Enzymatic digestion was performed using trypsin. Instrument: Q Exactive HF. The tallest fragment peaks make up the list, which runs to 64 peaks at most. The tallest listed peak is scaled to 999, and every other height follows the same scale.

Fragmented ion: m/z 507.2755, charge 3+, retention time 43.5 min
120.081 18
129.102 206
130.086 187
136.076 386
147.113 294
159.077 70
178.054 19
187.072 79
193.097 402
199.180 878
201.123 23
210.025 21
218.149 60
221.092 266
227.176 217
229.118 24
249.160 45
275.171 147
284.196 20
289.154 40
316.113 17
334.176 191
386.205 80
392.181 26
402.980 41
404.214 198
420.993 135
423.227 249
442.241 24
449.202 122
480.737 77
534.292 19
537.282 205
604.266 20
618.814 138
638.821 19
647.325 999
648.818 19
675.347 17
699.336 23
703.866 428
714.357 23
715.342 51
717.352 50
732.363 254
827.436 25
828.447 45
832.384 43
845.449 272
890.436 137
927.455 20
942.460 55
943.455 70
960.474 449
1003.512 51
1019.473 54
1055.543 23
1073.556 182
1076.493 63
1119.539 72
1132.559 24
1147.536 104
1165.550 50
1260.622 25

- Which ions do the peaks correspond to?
  147.113 -> y1 +K; 218.149 -> y2 +A; 275.171 -> y3 +G; 404.214 -> y4 +E; 675.347 -> y6 +RD; 732.363 -> y7 +G; 845.449 -> y8 +I; 423.227 -> y8²⁺; 960.474 -> y9 +D; 480.737 -> y9²⁺; 1073.556 -> y10 +L; 537.282 -> y10²⁺; 618.814 -> y11²⁺ +Y; 647.325 -> y12²⁺ +G; 703.866 -> y13²⁺ +L; 227.176 -> b2 +IL; 284.196 -> b3 +G; 129.102 -> y1-H2O; 130.086 -> y1-NH3; 201.123 -> y2-NH3; 386.205 -> y4-H2O; 714.357 -> y7-H2O; 715.342 -> y7-NH3; 827.436 -> y8-H2O; 942.460 -> y9-H2O; 943.455 -> y9-NH3; 1055.543 -> y10-H2O; 199.180 -> a2; 159.077 -> EG-CO internal; 187.072 -> EG internal; 193.097 -> GY-CO internal; 221.092 -> GY internal; 229.118 -> LD internal; 334.176 -> LGY internal; 392.181 -> YLD internal; 442.241 -> DIGR internal; 449.202 -> GYLD internal; 136.076 -> Y immonium

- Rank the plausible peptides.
  ILGYLDIGRDEGAK
How sure: confident, 99%

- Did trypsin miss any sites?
  Number missed: 1, directly after R9.

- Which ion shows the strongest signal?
  m/z 647.325 is assigned as y12²⁺, that is, the last 12 residues (GYLDIGRDEGAK), charge 2+.